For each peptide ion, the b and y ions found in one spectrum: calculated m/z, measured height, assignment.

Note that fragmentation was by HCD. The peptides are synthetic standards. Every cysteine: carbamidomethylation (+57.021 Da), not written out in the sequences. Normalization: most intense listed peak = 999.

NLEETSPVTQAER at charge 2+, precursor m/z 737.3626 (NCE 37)
175.119 330 = y1;
228.134 539 = b2;
304.162 40 = y2;
357.177 330 = b3;
375.199 100 = y3;
400.717 50 = y7^2;
486.219 80 = b4;
503.257 70 = y4;
587.267 80 = b5;
604.305 250 = y5;
703.373 70 = y6;
800.426 999 = y7;
870.420 30 = b8;
887.458 569 = y8;
988.506 609 = y9;
1117.548 509 = y10;
1246.591 440 = y11

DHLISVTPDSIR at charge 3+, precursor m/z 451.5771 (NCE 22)
253.093 50 = b2;
294.161 809 = y5^2;
344.685 160 = y6^2;
366.177 80 = b3;
375.235 80 = y3;
383.708 140 = b7^2;
479.261 120 = b4;
490.262 100 = y4;
566.293 130 = b5;
587.315 999 = y5;
665.362 170 = b6;
688.362 70 = y6;
766.409 80 = b7

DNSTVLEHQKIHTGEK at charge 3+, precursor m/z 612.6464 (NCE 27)
147.113 40 = y1;
230.077 350 = b2;
276.155 10 = y2;
317.109 70 = b3;
333.177 30 = y3;
418.157 20 = b4;
434.225 50 = y4;
470.764 30 = y8^2;
512.738 10 = b9^2;
539.294 150 = y9^2;
571.283 70 = y5;
603.815 150 = y10^2;
660.357 579 = y11^2;
684.367 50 = y6;
709.891 629 = y12^2;
760.415 679 = y13^2;
803.931 999 = y14^2;
812.462 40 = y7;
845.413 40 = b15^2;
896.411 10 = b8;
940.521 30 = y8;
1077.580 30 = y9;
1206.623 10 = y10

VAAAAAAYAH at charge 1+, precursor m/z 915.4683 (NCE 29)
156.077 619 = y1;
171.113 40 = b2;
227.114 529 = y2;
242.150 110 = b3;
313.187 260 = b4;
384.224 509 = b5;
390.177 959 = y3;
455.261 929 = b6;
461.214 679 = y4;
526.298 999 = b7;
532.251 400 = y5;
603.289 250 = y6;
674.326 170 = y7;
689.362 899 = b8;
745.363 150 = y8;
760.399 380 = b9;
816.400 30 = y9

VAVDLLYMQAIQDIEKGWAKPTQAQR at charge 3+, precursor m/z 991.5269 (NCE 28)
171.113 240 = b2;
175.119 50 = y1;
270.181 50 = b3;
303.178 20 = y2;
374.215 20 = y3;
385.208 200 = b4;
414.738 20 = y7^2;
498.292 210 = b5;
502.273 20 = y4;
571.807 30 = y10^2;
611.376 170 = b6;
635.854 50 = y11^2;
700.374 450 = y6;
756.918 60 = y13^2;
774.440 90 = b7;
814.431 70 = y14^2;
828.469 110 = y7;
878.460 160 = y15^2;
899.506 110 = y8;
905.480 30 = b8;
935.003 190 = y16^2;
970.521 340 = y17^2;
1033.539 20 = b9;
1034.550 390 = y18^2;
1085.585 40 = y9;
1100.071 639 = y19^2;
1104.576 40 = b10;
1142.607 160 = y10;
1181.602 999 = y20^2;
1217.660 20 = b11;
1238.144 440 = y21^2;
1270.702 60 = y11;
1294.686 100 = y22^2;
1352.200 160 = y23^2;
1399.744 50 = y12;
1401.734 70 = y24^2;
1512.828 40 = y13;
1627.855 20 = y14;
1755.914 30 = y15

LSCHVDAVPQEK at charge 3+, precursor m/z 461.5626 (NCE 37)
147.113 110 = y1;
201.123 30 = b2;
251.137 60 = y4^2;
276.155 170 = y2;
356.658 30 = b6^2;
404.214 70 = y3;
498.213 50 = b4;
501.267 999 = y4;
511.767 100 = y9^2;
591.782 20 = y10^2;
597.281 40 = b5;
600.335 40 = y5;
635.298 20 = y11^2;
671.372 30 = y6;
712.308 100 = b6;
783.345 80 = b7;
786.399 100 = y7;
885.468 60 = y8;
1022.527 10 = y9

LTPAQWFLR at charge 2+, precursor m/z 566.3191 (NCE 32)
175.119 70 = y1;
215.139 180 = b2;
288.203 40 = y2;
375.208 20 = y5^2;
435.271 90 = y3;
459.253 999 = y7^2;
509.777 70 = y8^2;
621.351 250 = y4;
749.409 360 = y5;
820.446 330 = y6;
917.499 739 = y7;
1018.547 20 = y8

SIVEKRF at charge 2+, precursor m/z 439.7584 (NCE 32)
166.086 100 = y1;
201.123 250 = b2;
300.192 30 = b3;
322.187 40 = y2;
339.700 160 = y5^2;
396.242 30 = y6^2;
450.282 320 = y3;
579.325 420 = y4;
678.393 999 = y5

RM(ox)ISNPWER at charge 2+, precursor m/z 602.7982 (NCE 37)
175.119 999 = y1;
304.162 60 = y2;
358.181 20 = b6^2;
490.241 20 = y3;
504.260 20 = b4;
587.294 260 = y4;
618.303 340 = b5;
701.337 100 = y5;
788.369 250 = y6;
901.435 300 = b7;
1030.477 30 = b8

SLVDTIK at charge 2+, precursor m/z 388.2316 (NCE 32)
147.113 280 = y1;
201.123 310 = b2;
260.197 210 = y2;
361.245 290 = y3;
476.271 360 = y4;
575.340 999 = y5;
688.424 50 = y6

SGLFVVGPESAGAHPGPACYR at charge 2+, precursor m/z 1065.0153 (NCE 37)
145.061 20 = b2;
175.119 100 = y1;
258.145 759 = b3;
338.182 30 = y2;
405.213 340 = b4;
498.213 30 = y3;
504.282 160 = b5;
622.285 60 = y12^2;
666.303 100 = y5;
723.324 110 = y6;
735.333 60 = y14^2;
763.844 80 = y15^2;
813.378 40 = y16^2;
820.377 999 = y7;
957.436 170 = y8;
1028.473 60 = y9;
1085.495 150 = y10;
1156.532 80 = y11;
1243.564 130 = y12;
1372.606 30 = y13;
1469.659 200 = y14;
1526.681 420 = y15;
1625.749 190 = y16;
1724.817 30 = y17